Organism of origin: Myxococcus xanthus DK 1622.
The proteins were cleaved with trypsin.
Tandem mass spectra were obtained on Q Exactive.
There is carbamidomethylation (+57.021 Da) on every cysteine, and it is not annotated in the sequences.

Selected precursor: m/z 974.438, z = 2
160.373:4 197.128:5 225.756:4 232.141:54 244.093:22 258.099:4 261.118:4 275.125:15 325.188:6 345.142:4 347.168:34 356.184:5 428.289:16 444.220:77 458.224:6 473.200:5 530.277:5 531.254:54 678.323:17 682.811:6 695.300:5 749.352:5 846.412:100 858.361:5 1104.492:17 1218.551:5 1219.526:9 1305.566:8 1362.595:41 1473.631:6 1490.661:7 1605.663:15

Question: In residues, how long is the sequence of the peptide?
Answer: Peptide length = 18 residues.

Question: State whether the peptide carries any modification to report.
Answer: Yes, the peptide has deamidation on N16.

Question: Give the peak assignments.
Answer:
197.128 b(2)-H2O
232.141 y(2)
244.093 int(QD)
325.188 b(3)-H2O
345.142 int(TQD)
347.168 y(3)
444.220 y(4)
458.224 b(4)
473.200 int(TQDQ)
531.254 y(5)
678.323 y(6)
749.352 y(7)
846.412 y(8)
858.361 y(16)-H2O^2
1104.492 y(10)
1218.551 y(11)
1305.566 y(12)
1362.595 y(13)
1473.631 y(14)-NH3
1490.661 y(14)
1605.663 y(15)

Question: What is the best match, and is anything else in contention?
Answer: {"LTQDQGSNEEPAFSPN[Deamidated]GR": "high"}

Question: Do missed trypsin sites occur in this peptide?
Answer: Missed sites: 0.

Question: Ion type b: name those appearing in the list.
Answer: b4.

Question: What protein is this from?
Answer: Tol-Pal system protein TolB (tolB, Q1D0D0), residues 368 to 385.